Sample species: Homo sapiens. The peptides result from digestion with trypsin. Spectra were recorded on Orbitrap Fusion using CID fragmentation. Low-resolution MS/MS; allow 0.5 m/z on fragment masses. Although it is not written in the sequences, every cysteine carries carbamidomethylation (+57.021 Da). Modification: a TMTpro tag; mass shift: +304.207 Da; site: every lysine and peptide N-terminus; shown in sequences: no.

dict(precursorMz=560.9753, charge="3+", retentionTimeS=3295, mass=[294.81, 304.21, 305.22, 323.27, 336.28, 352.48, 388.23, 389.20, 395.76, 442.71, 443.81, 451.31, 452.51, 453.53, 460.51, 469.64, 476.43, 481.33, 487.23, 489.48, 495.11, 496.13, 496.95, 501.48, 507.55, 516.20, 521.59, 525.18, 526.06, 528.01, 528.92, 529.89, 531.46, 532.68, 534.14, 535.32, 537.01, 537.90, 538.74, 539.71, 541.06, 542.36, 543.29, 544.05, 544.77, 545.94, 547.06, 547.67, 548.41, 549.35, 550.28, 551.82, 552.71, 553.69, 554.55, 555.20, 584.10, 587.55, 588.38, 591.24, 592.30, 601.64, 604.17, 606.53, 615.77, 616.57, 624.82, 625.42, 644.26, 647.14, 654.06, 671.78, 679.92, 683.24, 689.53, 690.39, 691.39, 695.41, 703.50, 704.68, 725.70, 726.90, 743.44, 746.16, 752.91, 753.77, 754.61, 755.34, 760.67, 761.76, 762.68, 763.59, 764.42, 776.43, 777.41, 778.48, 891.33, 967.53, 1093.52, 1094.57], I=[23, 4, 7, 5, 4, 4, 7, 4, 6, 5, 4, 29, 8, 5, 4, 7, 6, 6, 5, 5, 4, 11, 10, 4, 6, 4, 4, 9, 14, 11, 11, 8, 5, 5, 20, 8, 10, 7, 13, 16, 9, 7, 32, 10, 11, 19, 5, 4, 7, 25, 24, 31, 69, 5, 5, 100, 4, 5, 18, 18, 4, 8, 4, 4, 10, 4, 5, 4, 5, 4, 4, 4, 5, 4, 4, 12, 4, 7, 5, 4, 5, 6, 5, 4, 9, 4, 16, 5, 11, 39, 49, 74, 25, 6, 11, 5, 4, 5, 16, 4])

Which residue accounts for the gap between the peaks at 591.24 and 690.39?
The observed gap, 99.15, agrees with the residue mass of valine (V), 99.07.

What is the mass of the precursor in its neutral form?
(m/z − 1.00728) × 3 = 1679.904 Da.

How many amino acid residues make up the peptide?
10 amino acid residues.

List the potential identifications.
ASQVSNSDHK - secure

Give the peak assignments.
555.20 is p-18^3+, 451.31 is y1, 294.81 is y2^2+, 545.94 is y7^2+, 588.38 is y2, 591.24 is b3, 1093.52 is b8, 690.39 is b4, 777.41 is b5, 496.13 is y6^2+, 615.77 is b9^2+, 537.01 is y7-18^2+, 778.48 is b5 iso1, 592.30 is b3 iso1, 691.39 is b4 iso1, 1094.57 is b8 iso1

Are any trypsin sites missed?
None.

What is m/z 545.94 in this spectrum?
Ion y7^2+ is the peak at m/z 545.94: the last 7 residues (VSNSDHK), charge 2+.

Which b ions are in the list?
b3, b4, b5, b8 and b9.